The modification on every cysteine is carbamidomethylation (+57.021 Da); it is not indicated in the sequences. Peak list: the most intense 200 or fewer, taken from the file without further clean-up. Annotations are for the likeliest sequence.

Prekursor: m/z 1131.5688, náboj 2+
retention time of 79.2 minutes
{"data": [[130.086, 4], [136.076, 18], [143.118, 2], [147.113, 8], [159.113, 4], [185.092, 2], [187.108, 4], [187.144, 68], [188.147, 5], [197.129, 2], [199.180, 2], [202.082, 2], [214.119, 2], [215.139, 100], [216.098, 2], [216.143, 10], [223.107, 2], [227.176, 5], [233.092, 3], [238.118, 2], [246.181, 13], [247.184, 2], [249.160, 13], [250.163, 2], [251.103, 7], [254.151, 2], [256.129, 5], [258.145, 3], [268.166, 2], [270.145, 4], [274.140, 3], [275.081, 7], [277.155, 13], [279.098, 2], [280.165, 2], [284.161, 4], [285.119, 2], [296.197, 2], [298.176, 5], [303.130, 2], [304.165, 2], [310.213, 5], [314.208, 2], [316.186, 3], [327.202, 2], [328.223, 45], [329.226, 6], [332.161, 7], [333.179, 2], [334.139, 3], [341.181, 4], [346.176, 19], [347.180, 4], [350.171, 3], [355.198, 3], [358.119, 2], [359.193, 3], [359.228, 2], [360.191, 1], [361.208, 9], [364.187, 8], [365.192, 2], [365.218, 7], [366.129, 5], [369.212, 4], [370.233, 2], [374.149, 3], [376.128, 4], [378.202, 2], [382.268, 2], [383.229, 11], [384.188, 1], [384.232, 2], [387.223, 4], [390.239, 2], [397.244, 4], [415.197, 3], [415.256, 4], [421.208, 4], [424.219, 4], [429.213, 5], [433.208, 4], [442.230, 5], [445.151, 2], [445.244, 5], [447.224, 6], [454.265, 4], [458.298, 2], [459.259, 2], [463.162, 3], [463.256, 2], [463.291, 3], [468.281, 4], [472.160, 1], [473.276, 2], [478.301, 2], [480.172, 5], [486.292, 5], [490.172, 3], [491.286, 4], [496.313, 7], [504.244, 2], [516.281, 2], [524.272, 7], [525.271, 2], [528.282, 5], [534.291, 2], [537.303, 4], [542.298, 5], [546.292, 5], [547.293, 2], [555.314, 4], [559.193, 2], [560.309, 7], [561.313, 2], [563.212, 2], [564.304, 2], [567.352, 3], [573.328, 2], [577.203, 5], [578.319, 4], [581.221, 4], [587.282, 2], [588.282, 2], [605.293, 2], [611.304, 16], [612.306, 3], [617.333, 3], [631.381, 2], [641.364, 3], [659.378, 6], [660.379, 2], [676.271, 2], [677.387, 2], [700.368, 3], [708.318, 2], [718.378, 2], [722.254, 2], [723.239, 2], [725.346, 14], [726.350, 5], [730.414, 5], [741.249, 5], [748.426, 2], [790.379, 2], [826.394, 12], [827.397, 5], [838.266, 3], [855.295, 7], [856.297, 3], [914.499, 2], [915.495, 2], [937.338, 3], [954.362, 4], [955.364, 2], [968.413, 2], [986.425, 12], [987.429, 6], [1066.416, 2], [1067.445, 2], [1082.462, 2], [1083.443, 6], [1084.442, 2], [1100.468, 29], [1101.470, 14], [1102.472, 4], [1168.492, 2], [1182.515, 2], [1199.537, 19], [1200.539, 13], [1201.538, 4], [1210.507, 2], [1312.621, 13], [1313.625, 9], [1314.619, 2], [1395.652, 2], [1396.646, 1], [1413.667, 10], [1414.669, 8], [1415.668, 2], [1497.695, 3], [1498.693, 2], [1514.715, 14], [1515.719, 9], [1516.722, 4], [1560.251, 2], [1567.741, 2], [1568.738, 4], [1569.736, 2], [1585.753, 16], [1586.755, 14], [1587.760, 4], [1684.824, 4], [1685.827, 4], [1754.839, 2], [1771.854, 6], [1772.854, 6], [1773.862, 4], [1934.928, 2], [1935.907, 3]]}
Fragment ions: 147.113 [y1 +K], 246.181 [y2 +V], 361.208 [y3 +D], 524.272 [y4 +Y], 611.304 [y5 +S], 725.346 [y6 +N], 826.394 [y7 +T], 986.425 [y8 +C], 1100.468 [y9 +N], 1199.537 [y10 +V], 1312.621 [y11 +L], 1413.667 [y12 +T], 1514.715 [y13 +T], 1585.753 [y14 +A], 1684.824 [y15 +V], 1771.854 [y16 +S], 1934.928 [y17 +Y], 215.139 [b2 +TI], 328.223 [b3 +L], 491.286 [b4 +Y], 578.319 [b5 +S], 677.387 [b6 +V], 748.426 [b7 +A], 130.086 [y1-17], 708.318 [y6-17], 968.413 [y8-18], 1082.462 [y9-18], 1083.443 [y9-17], 1182.515 [y10-17], 1395.652 [y12-18], 1497.695 [y13-17], 1567.741 [y14-18], 1568.738 [y14-17], 1754.839 [y16-17], 197.129 [b2-18], 310.213 [b3-18], 473.276 [b4-18], 560.309 [b5-18], 659.378 [b6-18], 730.414 [b7-18], 187.144 [a2], 463.291 [a4], 159.113 [internal SV-28], 187.108 [internal SV], 199.180 [internal IL-28], 202.082 [internal NS], 214.119 [internal VN], 216.098 [internal TN], 223.107 [internal YS-28], 227.176 [internal IL], 233.092 [internal YS-18], 249.160 [internal LY-28], 251.103 [internal YS], 256.129 [internal ATT-18], 258.145 [internal SVA], 274.140 [internal ATT], 275.081 [internal NC], 277.155 [internal LY], 279.098 [internal YD], 285.119 [internal TNS-18], 296.197 [internal TLV-18], 298.176 [internal TTL-18], 303.130 [internal TNS], 314.208 [internal TLV], 316.186 [internal TTL], 327.202 [internal LVN], 332.161 [internal YSV-18], 346.176 [internal LYS-18], 350.171 [internal YSV], 358.119 [internal NCT-18], 359.193 [internal SVAT], 364.187 [internal LYS], 366.129 [internal SYD], 374.149 [internal VNC], 376.128 [internal NCT], 387.223 [internal ATTL], 390.239 [internal ILY], 415.256 [internal TTLV], 421.208 [internal YSVA], 463.162 [internal CTNS], 463.256 [internal LYSV], 480.172 [internal NSYD], 490.172 [internal NCTN], 136.076 [imm(Y)], 188.147 [a2 iso1], 216.143 [b2 iso1], 247.184 [y2 iso1], 250.163 [internal LY-28 iso1], 329.226 [b3 iso1], 347.180 [internal LYS-18 iso1], 365.192 [internal LYS iso1], 525.271 [y4 iso1], 561.313 [b5-18 iso1], 612.306 [y5 iso1], 660.379 [b6-18 iso1], 726.350 [y6 iso1], 827.397 [y7 iso1], 987.429 [y8 iso1], 1084.442 [y9-17 iso1], 1101.470 [y9 iso1], 1102.472 [y9 iso2], 1200.539 [y10 iso1], 1201.538 [y10 iso2], 1313.625 [y11 iso1], 1314.619 [y11 iso2], 1396.646 [y12-18 iso1], 1414.669 [y12 iso1], 1415.668 [y12 iso2], 1498.693 [y13-17 iso1], 1515.719 [y13 iso1], 1516.722 [y13 iso2], 1569.736 [y14-17 iso1], 1586.755 [y14 iso1], 1587.760 [y14 iso2], 1685.827 [y15 iso1], 1772.854 [y16 iso1], 1773.862 [y16 iso2]
Possible identities:
* TILYSVATTLVNCTNSYDVK (prob. 99%)
Modified residues: only the fixed ones
Bonds covered: 18 of 19
From protein: Protein unc-45 homolog B (UNC45B, Q8IWX7)
Location: 570-589
Order taken from the database: T1-I2

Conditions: Material from Homo sapiens was analysed. Sample conditions: clinical group: histologically normal; time: fetal; material: heart; extract: SDS-PAGE gel protein fractionation; method: gel fractionation, LTQ Orbitrap Velos; fraction: 10. Protease used: trypsin. Spectra were acquired by HCD fragmentation.